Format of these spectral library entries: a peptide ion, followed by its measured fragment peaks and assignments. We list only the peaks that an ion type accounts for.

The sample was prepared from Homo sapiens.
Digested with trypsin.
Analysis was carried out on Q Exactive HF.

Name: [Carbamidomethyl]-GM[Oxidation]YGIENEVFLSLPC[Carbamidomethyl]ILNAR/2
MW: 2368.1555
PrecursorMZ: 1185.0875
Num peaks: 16
262.086 49 b2
418.173 7 b4-CH4SO
425.148 11 b3
463.222 8 int YGIE
473.285 10 y4
482.170 13 b4
843.451 100 y7
956.539 29 y8
967.391 14 b8
1043.564 54 y9
1156.652 45 y10
1303.721 75 y11
1402.793 40 y12
1531.825 10 y13
1645.879 16 y14
1774.912 28 y15
Confidence: fairly high, 85%